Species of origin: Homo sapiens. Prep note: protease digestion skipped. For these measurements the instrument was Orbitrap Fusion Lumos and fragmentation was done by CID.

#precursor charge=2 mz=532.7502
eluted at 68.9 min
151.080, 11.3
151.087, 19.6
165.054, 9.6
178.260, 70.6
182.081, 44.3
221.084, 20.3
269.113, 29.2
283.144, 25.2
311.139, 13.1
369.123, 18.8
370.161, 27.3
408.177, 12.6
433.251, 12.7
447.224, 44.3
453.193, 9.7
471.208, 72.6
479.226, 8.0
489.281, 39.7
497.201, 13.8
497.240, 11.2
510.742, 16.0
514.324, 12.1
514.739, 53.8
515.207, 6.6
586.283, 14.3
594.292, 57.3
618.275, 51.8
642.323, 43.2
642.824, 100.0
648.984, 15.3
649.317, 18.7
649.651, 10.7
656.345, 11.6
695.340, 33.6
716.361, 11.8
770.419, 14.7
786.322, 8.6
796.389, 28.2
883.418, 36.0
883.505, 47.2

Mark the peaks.
y1 182.081
y2 269.113
y3 370.161
y4 471.208
y5 618.275
b4 447.224
b5 594.292
b6 695.340
b7 796.389
b8 883.418
y4-H2O 453.193

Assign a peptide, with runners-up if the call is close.
  FIGEFTTSY (confident, 99%)

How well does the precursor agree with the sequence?
A theoretical m/z of 532.7504 puts the error at -0.4 ppm.

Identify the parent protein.
Copine-5 (CPNE5, Q9HCH3), residues 263 to 271; it is shared, with other genes numbering 2.

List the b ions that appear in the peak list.
b4, b5, b6, b7 and b8.